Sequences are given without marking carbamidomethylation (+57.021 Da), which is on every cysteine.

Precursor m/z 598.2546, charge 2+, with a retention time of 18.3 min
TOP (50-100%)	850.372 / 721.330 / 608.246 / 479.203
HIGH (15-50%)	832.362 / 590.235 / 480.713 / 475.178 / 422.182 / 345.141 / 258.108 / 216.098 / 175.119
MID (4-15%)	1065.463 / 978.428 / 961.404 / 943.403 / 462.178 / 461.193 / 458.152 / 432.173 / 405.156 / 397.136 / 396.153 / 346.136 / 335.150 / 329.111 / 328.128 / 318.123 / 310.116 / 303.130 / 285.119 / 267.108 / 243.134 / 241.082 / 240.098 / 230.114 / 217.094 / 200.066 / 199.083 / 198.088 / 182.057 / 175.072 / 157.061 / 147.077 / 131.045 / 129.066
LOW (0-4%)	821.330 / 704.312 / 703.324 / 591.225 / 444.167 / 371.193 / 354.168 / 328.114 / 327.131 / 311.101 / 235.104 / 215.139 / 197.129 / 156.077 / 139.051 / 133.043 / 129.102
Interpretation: [Carbamyl]-SSQELEGSCR, confident
Chemical formula: C44H74N16O21S; Error: +0.9 ppm; Intensity explained: 82%; From protein: Integrin beta-2 (ITGB2, P05107); Protein positions: 489-498
Fragment assignments: 479.203 y4, 721.330 y6, 850.372 y7, 608.246 y5, 216.098 internal SQ, 345.141 internal SQE, 175.119 y1, 258.108 internal QE, 832.362 y7-H2O, 480.713 y8-H2O++, 590.235 y5-H2O, 422.182 y3, 475.178 b4, 961.404 y8-NH3, 200.066 b2-H2O, 346.136 b3, 335.150 y2, 131.045 b1, 978.428 y8, 1065.463 y9, 328.128 b3-H2O, 240.098 internal QE-H2O, 318.123 y2-NH3, 462.178 y4-NH3, 198.088 internal SQ-H2O, 243.134 internal EL, 329.111 b3-NH3, 461.193 y4-H2O, 405.156 y3-NH3, 458.152 b4-NH3, 230.114 internal QE-CO, 215.139 internal EL-CO, 371.193 internal QEL, 591.225 y5-NH3, 133.043 imm C(cam), 703.324 y6-H2O, 327.131 internal SQE-H2O

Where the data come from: Sample origin: Homo sapiens. Sample details: clinical group: histologically normal; time: adult; material: monocytes; extract: basic reversed-phase peptide fractionation; method: basic reversed-phase fractionation, LTQ Orbitrap Elite; fraction: 16. Digestion enzyme: trypsin. The method of fragmentation was HCD.